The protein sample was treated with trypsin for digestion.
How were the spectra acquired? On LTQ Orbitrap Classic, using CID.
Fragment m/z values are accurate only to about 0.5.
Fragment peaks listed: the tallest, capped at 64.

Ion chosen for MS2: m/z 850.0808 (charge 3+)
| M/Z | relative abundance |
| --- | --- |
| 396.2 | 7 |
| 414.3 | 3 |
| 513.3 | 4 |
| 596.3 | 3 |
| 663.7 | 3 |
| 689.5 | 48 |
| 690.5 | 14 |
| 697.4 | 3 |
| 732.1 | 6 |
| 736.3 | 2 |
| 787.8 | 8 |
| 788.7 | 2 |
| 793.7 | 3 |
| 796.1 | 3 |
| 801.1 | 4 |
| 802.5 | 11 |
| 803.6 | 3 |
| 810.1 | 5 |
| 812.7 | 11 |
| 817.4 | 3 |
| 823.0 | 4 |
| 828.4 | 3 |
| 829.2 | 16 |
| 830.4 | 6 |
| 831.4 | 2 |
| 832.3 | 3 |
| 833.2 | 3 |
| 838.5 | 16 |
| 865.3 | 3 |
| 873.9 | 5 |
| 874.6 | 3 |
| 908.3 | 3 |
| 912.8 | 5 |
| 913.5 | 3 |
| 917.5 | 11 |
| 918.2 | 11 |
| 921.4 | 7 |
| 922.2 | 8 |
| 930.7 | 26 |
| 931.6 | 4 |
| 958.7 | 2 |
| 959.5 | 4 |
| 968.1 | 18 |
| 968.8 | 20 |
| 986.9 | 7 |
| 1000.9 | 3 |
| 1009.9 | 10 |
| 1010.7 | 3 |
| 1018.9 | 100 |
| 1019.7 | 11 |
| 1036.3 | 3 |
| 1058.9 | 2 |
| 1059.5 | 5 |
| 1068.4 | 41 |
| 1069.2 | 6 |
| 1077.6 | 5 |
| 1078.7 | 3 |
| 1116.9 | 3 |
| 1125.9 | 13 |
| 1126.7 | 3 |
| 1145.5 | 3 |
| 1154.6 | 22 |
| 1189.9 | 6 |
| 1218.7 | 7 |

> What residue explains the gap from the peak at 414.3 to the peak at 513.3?
Observed difference: 99.0. Matching residue: valine (V). Residue mass: 99.1.

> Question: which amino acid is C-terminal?
Arginine (R)

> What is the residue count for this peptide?
The peptide has 24 residues.

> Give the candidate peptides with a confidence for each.
IGAGDVTTDQQHTM(ox)FQLPFGAAAR [98%]

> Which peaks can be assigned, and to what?
689.5 → y7
802.5 → y8
1077.6 → y10
732.1 → y13(2+)
796.1 → y14(2+)
917.5 → y16(2+)
968.1 → y17(2+)
1018.9 → y18(2+)
1068.4 → y19(2+)
1125.9 → y20(2+)
812.7 → y23(3+)
414.3 → b5
513.3 → b6
958.7 → b10
810.1 → b15(2+)
596.3 → b7-18
697.4 → b8-18
930.7 → y9 or b17(2+)
1009.9 → y18-18(2+) or y18-17(2+)
690.5 → y7 M+1
803.6 → y8 M+1
1078.7 → y10 M+1

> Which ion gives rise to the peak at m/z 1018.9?
The signal at m/z 1018.9 is annotated y18(2+): the last 18 residues (TTDQQHTMFQLPFGAAAR), charge 2+.

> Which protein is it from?
Porin family protein (DW011_12395, A0A0P0FET4), residues 92 to 115.

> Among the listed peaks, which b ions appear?
b5, b6, b10 and b15.